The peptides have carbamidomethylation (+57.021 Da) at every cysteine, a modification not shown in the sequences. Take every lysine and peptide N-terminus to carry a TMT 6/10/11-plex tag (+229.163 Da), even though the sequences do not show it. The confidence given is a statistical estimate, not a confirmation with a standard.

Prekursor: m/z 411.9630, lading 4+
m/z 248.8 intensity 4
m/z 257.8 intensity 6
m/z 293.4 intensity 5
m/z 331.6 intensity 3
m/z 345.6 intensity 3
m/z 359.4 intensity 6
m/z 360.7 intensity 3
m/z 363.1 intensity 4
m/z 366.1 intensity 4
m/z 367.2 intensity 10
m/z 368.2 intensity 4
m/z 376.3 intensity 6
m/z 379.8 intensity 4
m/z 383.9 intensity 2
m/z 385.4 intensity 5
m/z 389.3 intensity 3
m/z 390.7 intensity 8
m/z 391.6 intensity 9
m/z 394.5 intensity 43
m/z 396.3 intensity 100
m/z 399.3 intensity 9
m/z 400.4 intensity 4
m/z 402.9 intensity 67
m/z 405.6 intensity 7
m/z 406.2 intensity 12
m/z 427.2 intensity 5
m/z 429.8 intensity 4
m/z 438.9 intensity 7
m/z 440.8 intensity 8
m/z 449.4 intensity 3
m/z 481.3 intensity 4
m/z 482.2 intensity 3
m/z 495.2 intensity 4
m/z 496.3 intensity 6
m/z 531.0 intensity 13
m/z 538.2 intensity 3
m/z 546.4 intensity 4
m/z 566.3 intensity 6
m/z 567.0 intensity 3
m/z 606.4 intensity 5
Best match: HM[Oxidation]AYQLCHALR
Estimated confidence: 99%
Modified residues: oxidation on M2; Theoretical neutral mass: 1643.8227 Da; Intensity explained: 7%; From protein: Dual specificity protein kinase CLK3 (CLK3, P49761); Position in protein: 262-272; Protein's organism: Homo sapiens; Observed mass: 1643.823 Da; Order not shown by the fragments: M2-A3, Y4-H8, A9-R11
Peak annotations: 359.4 [y3], 367.2 [b1], 531.0 [y8²⁺]

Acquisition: Sample species: Homo sapiens. Conditions of this sample: run type: fraction series; material: hiPSC-derived pancreatic endocrine cells and adult pancreatic islets (mixed in TMT pool); extract: basic pH reversed-phase peptide fraction. The proteins underwent trypsin digestion. Instrument and fragmentation method: Orbitrap Fusion, CID. Fragment tolerance: 0.5 m/z.